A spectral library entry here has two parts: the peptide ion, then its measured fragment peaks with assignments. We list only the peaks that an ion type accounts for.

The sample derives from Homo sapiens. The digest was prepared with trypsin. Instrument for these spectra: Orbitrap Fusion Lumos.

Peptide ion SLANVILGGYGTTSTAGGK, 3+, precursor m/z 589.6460
173.128	100 "a2"
186.121	13 "y2-H2O"
187.108	24 "y2-NH3"
201.123	39 "b2"
214.118	16 "int. NV"
227.173	19 "int. IL"
228.134	19 "int. LGG"
261.155	28 "y3"
285.155	28 "int. ANV"
327.204	16 "int. NVI"
433.240	22 "y5"
468.243	28 "b5-NH3"
485.270	50 "b5"
520.273	32 "y6"
621.320	54 "y7"
761.372	31 "y9-H2O"
779.388	93 "y9"
1038.478	51 "y12-H2O"
1056.494	57 "y12"
1151.569	19 "y13-H2O"
1169.571	32 "y13"
Confidence: confident